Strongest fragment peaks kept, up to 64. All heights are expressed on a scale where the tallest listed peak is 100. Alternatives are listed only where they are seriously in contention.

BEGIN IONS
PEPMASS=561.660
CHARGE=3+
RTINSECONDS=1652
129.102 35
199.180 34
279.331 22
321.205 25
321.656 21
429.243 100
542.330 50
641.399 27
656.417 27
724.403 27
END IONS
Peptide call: KLSILTVDGDVIPAGGK (prob. 60%)
Fragment matches:
429.243	y5
542.330	y6
641.399	y7
321.205	y7 2+
129.102	y1-H2O

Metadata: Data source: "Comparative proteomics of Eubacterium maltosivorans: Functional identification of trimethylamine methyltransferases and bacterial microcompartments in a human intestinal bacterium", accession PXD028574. Source species: Eubacterium maltosivorans. Conditions of this sample: material: cells; medium: basal medium with 2.5 g/L peptone and 2.5 g/L yeast extract; time: late exponential phase. Peptides were produced with trypsin as the protease. The instrument in this experiment was Orbitrap Exploris 480; ions were fragmented by HCD.